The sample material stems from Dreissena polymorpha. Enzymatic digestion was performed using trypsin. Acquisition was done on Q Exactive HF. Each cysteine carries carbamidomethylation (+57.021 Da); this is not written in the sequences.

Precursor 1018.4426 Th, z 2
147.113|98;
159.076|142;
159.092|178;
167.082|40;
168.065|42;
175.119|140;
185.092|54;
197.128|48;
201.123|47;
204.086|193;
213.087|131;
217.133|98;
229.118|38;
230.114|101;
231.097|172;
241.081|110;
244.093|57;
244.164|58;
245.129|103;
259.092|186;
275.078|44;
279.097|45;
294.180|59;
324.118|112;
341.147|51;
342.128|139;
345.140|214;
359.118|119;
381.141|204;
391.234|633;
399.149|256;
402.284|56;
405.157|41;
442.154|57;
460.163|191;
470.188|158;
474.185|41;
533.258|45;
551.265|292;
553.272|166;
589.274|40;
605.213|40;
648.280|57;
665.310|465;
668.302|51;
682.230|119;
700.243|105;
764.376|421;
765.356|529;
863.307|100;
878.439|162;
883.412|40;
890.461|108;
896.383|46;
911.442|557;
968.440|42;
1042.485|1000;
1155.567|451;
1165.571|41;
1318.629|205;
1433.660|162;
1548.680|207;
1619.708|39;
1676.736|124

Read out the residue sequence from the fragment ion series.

A precursor at m/z 1018.4426 with charge 2+ means a neutral mass of 2034.871 Da.

y ladder (C-terminus first), start = water + proton (19.018):
y1 147.113: +128.095 = K
y2 294.180: +147.067 = F
y3 391.234: +97.054 = P
y4 551.265: +160.031 = C(+57.02)
y5 665.310: +114.045 = N
y6 764.376: +99.066 = V
y7 911.442: +147.066 = F
y8 1042.485: +131.043 = M
y9 1155.567: +113.082 = L/I
y10 1318.629: +163.062 = Y
y11 1433.660: +115.031 = D
y12 1548.680: +115.020 = D
y13 1619.708: +71.028 = A
y14 1676.736: +57.028 = G
From: last y ion; to: whole peptide (MH+); difference: 359.14 = a gap, left open

That gives [359.14]GADDYLMFVNCPFK; these steps do not settle the rest. I and L are not distinguished.

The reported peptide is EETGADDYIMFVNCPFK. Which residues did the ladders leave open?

EET accounts for the 359.14 gap (calc. 359.133).
Total: 2034.870 Da calculated, 2034.871 Da from the precursor.

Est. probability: 99%
Ion assignments: {"147.113": "y1", "294.180": "y2", "391.234": "y3", "551.265": "y4", "665.310": "y5", "764.376": "y6", "911.442": "y7", "1042.485": "y8", "1155.567": "y9", "1318.629": "y10", "1433.660": "y11", "1548.680": "y12", "1619.708": "y13", "1676.736": "y14", "259.092": "b2", "648.280": "y5-NH3", "241.081": "b2-H2O", "342.128": "b3-H2O", "399.149": "b4-H2O", "470.188": "b5-H2O", "700.243": "b7-H2O", "863.307": "b8-H2O", "231.097": "a2", "159.076": "internal TG", "230.114": "internal TGA", "244.093": "internal GAD", "245.129": "internal IM", "275.078": "internal NC", "279.097": "internal DY", "345.140": "internal TGAD", "359.118": "internal GADD", "405.157": "internal CPF"}